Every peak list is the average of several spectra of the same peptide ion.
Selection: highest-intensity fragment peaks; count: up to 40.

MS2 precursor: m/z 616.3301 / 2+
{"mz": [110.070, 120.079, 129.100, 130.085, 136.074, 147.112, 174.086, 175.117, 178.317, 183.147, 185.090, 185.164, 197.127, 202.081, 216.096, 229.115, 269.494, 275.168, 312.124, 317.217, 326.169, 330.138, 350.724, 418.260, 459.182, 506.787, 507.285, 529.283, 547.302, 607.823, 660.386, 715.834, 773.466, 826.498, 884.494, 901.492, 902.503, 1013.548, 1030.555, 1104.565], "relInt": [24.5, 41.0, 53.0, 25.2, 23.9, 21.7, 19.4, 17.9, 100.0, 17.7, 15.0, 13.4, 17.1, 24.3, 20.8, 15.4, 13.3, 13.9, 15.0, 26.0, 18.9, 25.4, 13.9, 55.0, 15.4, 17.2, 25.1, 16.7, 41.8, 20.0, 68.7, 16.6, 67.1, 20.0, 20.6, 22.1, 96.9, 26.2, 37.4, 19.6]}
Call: NSQELLETGIK
Probability correct: 99%
Runners-up: -
Matched intensity: 64%
Taxon: Escherichia coli
Order not shown by the fragments: N1-S2, G9-I10
What each peak is:
129.10 → y1-H2O
130.09 → y1-NH3
147.11 → y1
174.09 → a2
202.08 → b2
216.10 → internal SQ
312.12 → b3-H2O
317.22 → y3
330.14 → b3
418.26 → y4
459.18 → b4
506.79 → y9-H2O²⁺
507.29 → y9-NH3²⁺
529.28 → y5-H2O
547.30 → y5
607.82 → p-NH3²⁺
660.39 → y6
773.47 → y7
884.49 → y8-H2O
902.50 → y8
1013.55 → y9-NH3
1030.56 → y9

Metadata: Sample source (organism): Escherichia coli. These are HCD spectra.